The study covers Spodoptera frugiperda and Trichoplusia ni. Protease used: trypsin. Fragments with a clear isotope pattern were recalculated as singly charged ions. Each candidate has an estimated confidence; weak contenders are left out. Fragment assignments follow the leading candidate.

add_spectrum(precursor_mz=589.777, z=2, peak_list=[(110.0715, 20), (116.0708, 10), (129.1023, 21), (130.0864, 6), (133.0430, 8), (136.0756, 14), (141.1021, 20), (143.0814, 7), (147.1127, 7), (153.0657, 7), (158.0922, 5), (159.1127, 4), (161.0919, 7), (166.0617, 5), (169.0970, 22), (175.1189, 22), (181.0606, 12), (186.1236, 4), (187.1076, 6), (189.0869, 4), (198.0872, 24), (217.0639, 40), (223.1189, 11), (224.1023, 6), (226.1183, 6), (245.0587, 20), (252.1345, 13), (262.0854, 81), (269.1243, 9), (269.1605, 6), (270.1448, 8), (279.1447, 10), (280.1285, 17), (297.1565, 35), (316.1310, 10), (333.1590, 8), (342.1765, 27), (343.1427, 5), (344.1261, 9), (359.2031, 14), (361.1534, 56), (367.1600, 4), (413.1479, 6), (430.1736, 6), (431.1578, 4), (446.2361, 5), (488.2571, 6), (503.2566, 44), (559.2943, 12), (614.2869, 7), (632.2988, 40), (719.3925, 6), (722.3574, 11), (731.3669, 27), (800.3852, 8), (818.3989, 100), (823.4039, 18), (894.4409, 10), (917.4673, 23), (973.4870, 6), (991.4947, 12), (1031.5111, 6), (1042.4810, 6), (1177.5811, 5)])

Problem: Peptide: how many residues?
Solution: Residues: 11.

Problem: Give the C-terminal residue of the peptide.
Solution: Residue: arginine (R).

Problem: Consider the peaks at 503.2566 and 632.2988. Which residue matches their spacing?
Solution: Gap of 129.0422 observed, consistent with residue mass 129.0426 for glutamate (E).

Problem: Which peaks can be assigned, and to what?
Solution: 175.1189 is y1+, 359.2031 is y3+, 446.2361 is y4+, 503.2566 is y5+, 252.1345 is y5++, 632.2988 is y6+, 731.3669 is y7+, 818.3989 is y8+, 917.4673 is y9+, 1031.5111 is y10+, 262.0854 is b2+, 361.1534 is b3+, 158.0922 is y1-NH3+, 342.1765 is y3-NH3+, 614.2869 is y6-H2O+, 800.3852 is y8-H2O+, 198.0872 is b2-CH4SO+, 245.0587 is b2-NH3+, 297.1565 is b3-CH4SO+, 343.1427 is b3-H2O+, 344.1261 is b3-NH3+, 430.1736 is b4-H2O+, 431.1578 is b4-NH3+, 333.1590 is a3+, 159.1127 is internal-VS-CO, 169.0970 is internal-VS-H2O, 187.1076 is internal-VS

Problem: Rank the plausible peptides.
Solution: M[Oxidation]NVSVEGSPSR [near certain, 99%]